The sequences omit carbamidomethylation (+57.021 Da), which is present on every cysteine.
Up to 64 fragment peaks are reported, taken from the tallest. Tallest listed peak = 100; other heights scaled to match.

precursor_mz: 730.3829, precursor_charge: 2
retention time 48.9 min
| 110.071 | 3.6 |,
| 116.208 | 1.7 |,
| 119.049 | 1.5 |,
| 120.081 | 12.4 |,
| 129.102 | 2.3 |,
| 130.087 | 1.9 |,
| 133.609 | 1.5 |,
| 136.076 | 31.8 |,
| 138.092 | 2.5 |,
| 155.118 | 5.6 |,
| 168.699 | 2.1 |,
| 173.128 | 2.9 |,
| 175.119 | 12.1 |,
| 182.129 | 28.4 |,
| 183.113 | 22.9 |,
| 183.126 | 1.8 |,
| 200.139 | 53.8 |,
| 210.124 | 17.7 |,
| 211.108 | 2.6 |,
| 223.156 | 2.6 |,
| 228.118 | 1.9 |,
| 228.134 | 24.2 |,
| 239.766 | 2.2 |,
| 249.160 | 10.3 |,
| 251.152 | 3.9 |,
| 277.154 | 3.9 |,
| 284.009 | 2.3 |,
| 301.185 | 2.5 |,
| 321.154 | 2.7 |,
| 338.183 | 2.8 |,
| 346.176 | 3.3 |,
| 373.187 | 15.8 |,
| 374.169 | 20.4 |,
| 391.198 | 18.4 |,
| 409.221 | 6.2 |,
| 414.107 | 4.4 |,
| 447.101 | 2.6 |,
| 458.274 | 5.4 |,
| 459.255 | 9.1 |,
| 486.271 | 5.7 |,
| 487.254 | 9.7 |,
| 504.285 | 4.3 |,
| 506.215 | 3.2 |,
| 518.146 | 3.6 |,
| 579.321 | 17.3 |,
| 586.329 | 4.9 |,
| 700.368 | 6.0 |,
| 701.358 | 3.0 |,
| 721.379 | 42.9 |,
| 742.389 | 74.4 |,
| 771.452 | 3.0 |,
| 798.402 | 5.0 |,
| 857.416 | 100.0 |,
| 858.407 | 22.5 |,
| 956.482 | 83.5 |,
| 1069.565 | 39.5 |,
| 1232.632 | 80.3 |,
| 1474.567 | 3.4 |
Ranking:
1) QVYLVDYGLAYR 99%
Modifications: none; Elemental formula: C69H102N16O19; Calculated mass: 1458.7507 Da; Error: +0.4 ppm; Protein match: Serine/threonine-protein kinase VRK1 (VRK1, Q99986); Residues: 192-203; Order not fixed by the main ion series: Q1-V2, G8-L9
Matched peaks: y1 at 175.119; y2 at 338.183; y3 at 409.221; y5 at 579.321; y6 at 742.389; y7 at 857.416; y8 at 956.482; y9 at 1069.565; y10 at 1232.632; b2 at 228.134; b3 at 391.198; b4 at 504.285; y2-NH3 at 321.154; b2-H2O at 210.124; b2-NH3 at 211.108; b3-H2O at 373.187; b3-NH3 at 374.169; b4-H2O at 486.271; b4-NH3 at 487.254; b5-NH3 at 586.329; b6-H2O at 700.368; b6-NH3 at 701.358; a2 at 200.139; prec-H2O++ at 721.379; int. YL-CO at 249.160; int. YL at 277.154; imm Y at 136.076

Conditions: organism=Homo sapiens. Peptides were fragmented with HCD.